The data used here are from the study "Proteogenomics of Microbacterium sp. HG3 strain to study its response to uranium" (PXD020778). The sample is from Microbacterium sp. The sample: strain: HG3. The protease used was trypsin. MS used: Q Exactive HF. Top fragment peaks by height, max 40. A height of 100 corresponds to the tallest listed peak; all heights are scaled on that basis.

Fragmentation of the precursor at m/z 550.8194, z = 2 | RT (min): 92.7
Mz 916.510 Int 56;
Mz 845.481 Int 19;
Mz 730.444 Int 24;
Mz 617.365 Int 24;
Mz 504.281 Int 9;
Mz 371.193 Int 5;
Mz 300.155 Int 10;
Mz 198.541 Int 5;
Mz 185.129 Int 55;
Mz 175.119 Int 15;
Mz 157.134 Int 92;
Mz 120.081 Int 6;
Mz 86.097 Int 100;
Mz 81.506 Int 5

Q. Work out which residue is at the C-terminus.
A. Arginine [R].

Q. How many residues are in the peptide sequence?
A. 10 amino acid residues.

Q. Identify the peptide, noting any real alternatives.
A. ALADILESIR (firm)

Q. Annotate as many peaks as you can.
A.
- 86.097: imm L/I
- 157.134: a2
- 175.119: y1
- 185.129: b2
- 300.155: int LAD
- 371.193: b4
- 504.281: y4
- 617.365: y5
- 730.444: y6
- 845.481: y7
- 916.510: y8

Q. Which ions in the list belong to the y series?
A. y1, y4, y5, y6, y7 and y8.

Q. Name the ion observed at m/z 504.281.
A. That's y4 at m/z 504.281, in other words the last 4 residues (ESIR), charge 1+.